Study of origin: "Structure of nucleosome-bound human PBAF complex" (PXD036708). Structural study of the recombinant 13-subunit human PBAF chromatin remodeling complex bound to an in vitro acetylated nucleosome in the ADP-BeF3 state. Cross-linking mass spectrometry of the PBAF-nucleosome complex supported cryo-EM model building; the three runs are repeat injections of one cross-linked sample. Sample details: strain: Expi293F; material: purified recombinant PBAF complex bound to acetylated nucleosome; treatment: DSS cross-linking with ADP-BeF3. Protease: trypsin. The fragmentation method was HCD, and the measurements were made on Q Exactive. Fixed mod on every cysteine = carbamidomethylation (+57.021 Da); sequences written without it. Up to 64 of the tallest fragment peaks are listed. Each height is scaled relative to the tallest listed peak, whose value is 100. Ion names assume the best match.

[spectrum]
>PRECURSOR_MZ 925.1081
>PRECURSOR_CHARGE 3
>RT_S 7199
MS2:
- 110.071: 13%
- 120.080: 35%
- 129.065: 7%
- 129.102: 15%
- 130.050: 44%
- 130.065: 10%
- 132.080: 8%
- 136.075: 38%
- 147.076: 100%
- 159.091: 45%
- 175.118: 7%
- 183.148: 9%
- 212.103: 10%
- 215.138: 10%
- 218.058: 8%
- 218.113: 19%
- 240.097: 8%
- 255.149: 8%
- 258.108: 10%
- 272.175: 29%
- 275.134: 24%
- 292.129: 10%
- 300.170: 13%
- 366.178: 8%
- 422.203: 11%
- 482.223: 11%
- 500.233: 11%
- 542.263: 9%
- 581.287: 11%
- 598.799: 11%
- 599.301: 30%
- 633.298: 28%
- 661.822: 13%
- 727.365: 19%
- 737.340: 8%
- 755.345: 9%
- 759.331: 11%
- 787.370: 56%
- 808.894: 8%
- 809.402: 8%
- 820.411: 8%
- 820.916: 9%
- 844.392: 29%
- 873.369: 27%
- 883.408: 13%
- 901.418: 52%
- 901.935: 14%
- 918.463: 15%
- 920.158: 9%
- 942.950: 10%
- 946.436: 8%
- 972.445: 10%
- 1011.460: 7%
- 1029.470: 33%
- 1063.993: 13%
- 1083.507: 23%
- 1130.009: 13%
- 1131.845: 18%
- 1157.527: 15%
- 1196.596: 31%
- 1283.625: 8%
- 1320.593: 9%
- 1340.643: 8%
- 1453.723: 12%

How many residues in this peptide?
Residue count: 28.

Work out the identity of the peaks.
120.080: immonium F
129.065: y1-H2O
130.050: y1-NH3
136.075: immonium Y
147.076: y1
212.103: int(NP)
215.138: a2
218.113: y2
258.108: y3-NH3
275.134: y3
292.129: int(YQ)
366.178: int(PGPGG)
422.203: y4
482.223: b4-H2O
500.233: b4
581.287: b5-H2O
599.301: b5
633.298: y7
759.331: b6
787.370: y9
844.392: y10
873.369: b7
901.418: y11
972.445: y12
1029.470: y13
1083.507: b9
1157.527: y14
1196.596: b10
1283.625: b11
1320.593: y15
1340.643: b12
1453.723: b13

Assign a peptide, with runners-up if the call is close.
ELEQVCNPIISGLYQGAGGPGPGGFGAQ
Assignment confidence: 0.99

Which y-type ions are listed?
y1, y2, y3, y4, y7, y9, y10, y11, y12, y13, y14 and y15.

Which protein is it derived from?
Heat shock 70 kDa protein 1A (HSPA1A, P0DMV8), residues 598 to 625.

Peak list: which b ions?
b4, b5, b6, b7, b9, b10, b11, b12 and b13.

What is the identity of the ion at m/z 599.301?
You are looking at b5 at m/z 599.301, which corresponds to the first 5 residues (ELEQV), charge 1+.